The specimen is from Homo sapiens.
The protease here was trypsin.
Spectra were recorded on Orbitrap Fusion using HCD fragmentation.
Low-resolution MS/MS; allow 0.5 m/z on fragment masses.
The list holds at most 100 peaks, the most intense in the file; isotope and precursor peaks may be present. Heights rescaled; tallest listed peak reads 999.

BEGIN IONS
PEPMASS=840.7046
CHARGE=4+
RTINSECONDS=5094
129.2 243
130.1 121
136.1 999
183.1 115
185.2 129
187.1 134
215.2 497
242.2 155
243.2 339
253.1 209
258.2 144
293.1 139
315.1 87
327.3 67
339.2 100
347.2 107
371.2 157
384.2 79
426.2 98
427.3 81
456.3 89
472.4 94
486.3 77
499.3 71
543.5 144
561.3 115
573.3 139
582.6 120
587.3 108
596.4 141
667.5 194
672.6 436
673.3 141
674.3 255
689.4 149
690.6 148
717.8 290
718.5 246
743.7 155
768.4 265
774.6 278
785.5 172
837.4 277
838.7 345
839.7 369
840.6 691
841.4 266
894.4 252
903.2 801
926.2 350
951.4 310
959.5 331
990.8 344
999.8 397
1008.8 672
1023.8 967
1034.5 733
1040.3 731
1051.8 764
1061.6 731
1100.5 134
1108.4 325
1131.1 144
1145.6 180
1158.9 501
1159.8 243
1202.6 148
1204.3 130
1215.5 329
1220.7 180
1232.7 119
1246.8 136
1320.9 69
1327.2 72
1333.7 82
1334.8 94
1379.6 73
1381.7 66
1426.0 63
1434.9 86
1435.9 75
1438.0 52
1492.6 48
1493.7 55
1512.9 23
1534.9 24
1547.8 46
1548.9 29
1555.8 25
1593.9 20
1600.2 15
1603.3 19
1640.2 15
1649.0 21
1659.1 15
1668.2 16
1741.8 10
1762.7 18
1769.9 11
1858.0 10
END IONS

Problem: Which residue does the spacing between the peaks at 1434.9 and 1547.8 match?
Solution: With a residue mass of 113.1, leucine or isoleucine (L/I) matches the gap of 112.9.

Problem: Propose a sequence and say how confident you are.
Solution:
* IEQDTDTKITISPLQELTLYNPERTITVK: 99%

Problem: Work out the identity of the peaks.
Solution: 347.2 y3, 561.3 y5, 472.4 y8 2+, 1220.7 y10, 1333.7 y11, 667.5 y11 2+, 1434.9 y12, 1547.8 y13, 774.6 y13 2+, 903.2 y15 2+, 959.5 y16 2+, 672.6 y17 3+, 1051.8 y18 2+, 1108.4 y19 2+, 1158.9 y20 2+, 1215.5 y21 2+, 1438.0 y25 2+, 1040.3 y27 3+, 243.2 b2, 371.2 b3, 486.3 b4, 587.3 b5, 1145.6 b10, 573.3 b10 2+, 673.3 b12 2+, 1555.8 b14, 129.2 y1-H2O, 1202.6 y10-H2O, 1320.9 y23-H2O 2+, 785.5 b7-H2O, 1061.6 b19-H2O 2+, 215.2 a2, 674.3 a6, 136.1 imm(Y), 1435.9 y12 13C

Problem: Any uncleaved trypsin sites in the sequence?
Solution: Yes; the enzyme missed 2, after K8 and R24.

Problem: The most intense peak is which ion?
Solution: m/z 136.1 is identified as imm(Y), representing the immonium ion of tyrosine.

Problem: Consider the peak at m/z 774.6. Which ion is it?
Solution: Identity of m/z 774.6: y13 2+ - the last 13 residues (LTLYNPERTITVK), charge 2+.

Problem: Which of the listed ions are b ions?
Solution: b2, b3, b4, b5, b10, b12 and b14.